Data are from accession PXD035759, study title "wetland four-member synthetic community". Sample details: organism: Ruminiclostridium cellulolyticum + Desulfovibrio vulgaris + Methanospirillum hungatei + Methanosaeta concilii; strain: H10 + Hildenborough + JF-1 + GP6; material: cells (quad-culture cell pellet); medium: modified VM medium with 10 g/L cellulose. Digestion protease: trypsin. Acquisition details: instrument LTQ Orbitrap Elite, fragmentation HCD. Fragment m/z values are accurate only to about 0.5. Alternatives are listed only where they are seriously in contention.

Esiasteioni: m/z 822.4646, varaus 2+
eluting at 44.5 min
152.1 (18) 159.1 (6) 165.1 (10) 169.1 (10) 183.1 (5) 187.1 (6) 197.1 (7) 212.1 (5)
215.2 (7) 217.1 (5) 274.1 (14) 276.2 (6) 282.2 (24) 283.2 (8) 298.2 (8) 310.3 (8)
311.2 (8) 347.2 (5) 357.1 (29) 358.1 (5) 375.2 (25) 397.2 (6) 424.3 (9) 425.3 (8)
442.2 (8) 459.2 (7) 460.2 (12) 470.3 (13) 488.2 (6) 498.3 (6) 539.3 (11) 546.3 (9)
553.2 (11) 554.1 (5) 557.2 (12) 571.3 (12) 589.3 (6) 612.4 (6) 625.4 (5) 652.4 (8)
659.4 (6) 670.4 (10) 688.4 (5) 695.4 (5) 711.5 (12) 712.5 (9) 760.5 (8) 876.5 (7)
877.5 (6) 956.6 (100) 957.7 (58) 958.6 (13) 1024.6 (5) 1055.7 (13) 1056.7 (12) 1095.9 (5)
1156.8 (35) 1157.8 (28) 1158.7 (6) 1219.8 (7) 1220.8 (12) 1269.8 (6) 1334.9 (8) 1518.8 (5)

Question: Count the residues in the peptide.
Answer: Peptide length = 16 residues.

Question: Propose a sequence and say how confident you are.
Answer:
- TGDTITVPVTLSNVVK, 99%

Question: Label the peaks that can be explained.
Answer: 159.1: b2 | 274.1: b3 | 347.2: a4 | 357.1: b4-H2O | 375.2: b4 | 442.2: y4-NH3 | 459.2: y4 | 460.2: a5 | 470.3: b5-H2O | 488.2: b5 | 546.3: y5 | 571.3: b6-H2O | 589.3: b6 | 659.4: y6 | 670.4: b7-H2O | 688.4: b7 | 760.5: y7 | 956.6: y9 | 957.7: y9 isotope | 1055.7: y10 | 1156.8: y11 | 1157.8: y11 isotope | 1269.8: y12

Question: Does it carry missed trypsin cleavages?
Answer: Missed sites: 0.

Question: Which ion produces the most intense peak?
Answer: m/z 956.6 is due to y9, that is, the last 9 residues (PVTLSNVVK), charge 1+.

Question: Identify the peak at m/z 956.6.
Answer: At m/z 956.6: y9, corresponding to the last 9 residues (PVTLSNVVK), charge 1+.

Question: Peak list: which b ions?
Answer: b2, b3, b4, b5, b6 and b7.